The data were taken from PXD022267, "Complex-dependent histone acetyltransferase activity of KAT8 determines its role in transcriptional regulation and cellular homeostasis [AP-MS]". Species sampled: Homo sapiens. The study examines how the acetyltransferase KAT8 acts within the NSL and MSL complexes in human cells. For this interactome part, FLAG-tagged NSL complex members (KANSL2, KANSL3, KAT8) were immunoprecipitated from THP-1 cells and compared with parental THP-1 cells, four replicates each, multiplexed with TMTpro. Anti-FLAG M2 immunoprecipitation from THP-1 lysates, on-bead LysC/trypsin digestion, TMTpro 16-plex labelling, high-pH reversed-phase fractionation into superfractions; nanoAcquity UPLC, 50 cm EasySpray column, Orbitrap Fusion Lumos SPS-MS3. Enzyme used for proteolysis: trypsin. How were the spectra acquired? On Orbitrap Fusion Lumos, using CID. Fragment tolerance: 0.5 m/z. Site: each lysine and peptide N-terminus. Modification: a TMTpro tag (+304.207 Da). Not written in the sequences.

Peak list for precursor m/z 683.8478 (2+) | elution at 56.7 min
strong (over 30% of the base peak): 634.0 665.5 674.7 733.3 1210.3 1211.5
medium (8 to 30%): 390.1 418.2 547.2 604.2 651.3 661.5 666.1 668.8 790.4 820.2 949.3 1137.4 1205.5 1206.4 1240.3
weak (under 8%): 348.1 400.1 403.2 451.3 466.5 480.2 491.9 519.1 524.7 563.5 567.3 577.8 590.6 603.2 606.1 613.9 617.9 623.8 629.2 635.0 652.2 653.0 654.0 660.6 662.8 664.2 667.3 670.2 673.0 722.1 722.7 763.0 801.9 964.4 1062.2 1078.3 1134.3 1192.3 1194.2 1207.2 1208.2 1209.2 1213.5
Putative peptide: LEGEGSSGGGGR 99%
Monoisotopic mass: 1365.6809 Da
Precursor mass error: +0.1 ppm
Share of listed intensity explained: 37%
From protein: Keratin, type I cytoskeletal 10 (KRT10, P13645)
Species: Homo sapiens
Measured neutral mass: 1365.681 Da
Specificity: one end was not made by the enzyme
Explained peaks: [(403.2, "y5"), (634.0, "y8"), (820.2, "y10"), (949.3, "y11"), (418.2, "b1"), (547.2, "b2"), (604.2, "b3"), (733.3, "b4"), (790.4, "b5"), (964.4, "b7"), (1078.3, "b9"), (1192.3, "b11"), (390.1, "a1"), (519.1, "a2"), (674.7, "p-H2O++"), (635.0, "y8 isotope")]